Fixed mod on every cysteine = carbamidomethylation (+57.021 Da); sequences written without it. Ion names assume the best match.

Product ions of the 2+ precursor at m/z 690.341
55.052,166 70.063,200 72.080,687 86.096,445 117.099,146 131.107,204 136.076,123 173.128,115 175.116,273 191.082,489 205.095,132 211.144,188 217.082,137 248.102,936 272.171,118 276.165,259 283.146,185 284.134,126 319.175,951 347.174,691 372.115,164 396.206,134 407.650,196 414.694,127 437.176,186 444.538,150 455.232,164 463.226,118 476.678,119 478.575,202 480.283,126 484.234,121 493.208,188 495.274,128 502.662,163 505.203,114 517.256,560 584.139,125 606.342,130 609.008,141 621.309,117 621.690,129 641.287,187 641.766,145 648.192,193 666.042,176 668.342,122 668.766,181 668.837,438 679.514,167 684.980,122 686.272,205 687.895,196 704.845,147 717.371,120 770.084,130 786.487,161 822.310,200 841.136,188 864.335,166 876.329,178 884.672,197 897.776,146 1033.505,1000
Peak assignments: none
Interpretation: none found
Observed mass: 1378.667 Da

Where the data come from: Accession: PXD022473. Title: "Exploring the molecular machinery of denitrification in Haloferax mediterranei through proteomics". Species of origin: Haloferax mediterranei ATCC 33500. Sample conditions: strain: R-4 (ATCC 33500); material: membrane fraction (detergent micelles); genotype: wild type; treatment: anaerobic with 50 mM nitrate (denitrifying); time: 6 days anaerobic incubation; medium: 20% salt water with 0.5% yeast extract; extract: Triton X-100 solubilised membrane proteins; method: reversed-phase peptide LC, positive ESI QTOF, Auto MS/MS. Enzyme: trypsin. Fragmentation by CID.